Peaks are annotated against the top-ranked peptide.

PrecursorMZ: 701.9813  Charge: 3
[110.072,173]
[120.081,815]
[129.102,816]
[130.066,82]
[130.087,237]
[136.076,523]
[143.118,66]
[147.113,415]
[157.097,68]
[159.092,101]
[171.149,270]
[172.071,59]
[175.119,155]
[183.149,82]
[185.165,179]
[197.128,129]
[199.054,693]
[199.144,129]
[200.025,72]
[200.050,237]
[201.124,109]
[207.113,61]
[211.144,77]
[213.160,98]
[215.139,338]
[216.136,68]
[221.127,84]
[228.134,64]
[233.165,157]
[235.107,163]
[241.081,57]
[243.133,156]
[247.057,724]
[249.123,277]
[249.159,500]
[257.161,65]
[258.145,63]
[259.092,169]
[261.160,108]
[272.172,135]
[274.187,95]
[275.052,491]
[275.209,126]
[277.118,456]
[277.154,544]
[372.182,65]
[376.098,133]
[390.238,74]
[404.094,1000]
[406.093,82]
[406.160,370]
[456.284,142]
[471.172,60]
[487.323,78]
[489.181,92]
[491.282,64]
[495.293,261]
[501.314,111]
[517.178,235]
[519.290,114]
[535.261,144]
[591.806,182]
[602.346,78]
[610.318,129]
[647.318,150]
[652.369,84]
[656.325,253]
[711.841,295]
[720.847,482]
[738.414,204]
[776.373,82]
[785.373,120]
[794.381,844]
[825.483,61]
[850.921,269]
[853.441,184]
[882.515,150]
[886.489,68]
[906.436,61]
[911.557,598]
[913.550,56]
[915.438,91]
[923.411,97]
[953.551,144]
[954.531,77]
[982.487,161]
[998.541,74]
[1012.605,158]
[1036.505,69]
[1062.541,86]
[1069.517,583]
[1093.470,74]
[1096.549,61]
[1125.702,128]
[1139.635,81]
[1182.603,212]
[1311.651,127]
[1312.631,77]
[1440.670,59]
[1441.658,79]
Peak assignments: y1+ +K 147.113, y2+ +K 275.209, y4+ +GY 495.293, y5+ +D 610.318, y6+ +K 738.414, y7+ +D 853.441, y8+ +E 982.487, y9+ +S 1069.517, y9++ 535.261, y10+ +L 1182.603, y10++ 591.806, y11+ +E 1311.651, y11++ 656.325, y12++ +E 720.847, y13++ +F 794.381, y14++ +L 850.921, y15++ +E 915.438, b2+ +C[Pyro-carbamidomethyl]M 275.052, b3+ +E 404.094, b4+ +L 517.178, y1-H2O+ 129.102, y1-NH3+ 130.087, y11-H2O++ 647.318, y12-H2O++ 711.841, y13-H2O++ 785.373, y15-H2O++ 906.436, a2+ 247.057, a3+ 376.098, a4+ 489.181, int(LS) 201.124, int(EL-CO) 215.139, int(LF-CO) 233.165, int(EE-H2O) 241.081, int(EL) 243.133, int(FE-CO) 249.123, int(EE) 259.092, int(LF) 261.160, int(FE) 277.118, int(FEE) 406.160, imm F 120.081, imm Y 136.076
Peptide candidates:
1) C[Pyro-carbamidomethyl]MELFEELSEDKDGYKK: favoured

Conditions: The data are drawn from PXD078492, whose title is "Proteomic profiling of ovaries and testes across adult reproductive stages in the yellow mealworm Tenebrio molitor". Organism: Tenebrio molitor. Experimental condition: material: ovary; time: 1 days post-eclosion. Enzymatic digestion was performed using trypsin. Fragmentation by HCD; spectra measured on Q Exactive HF.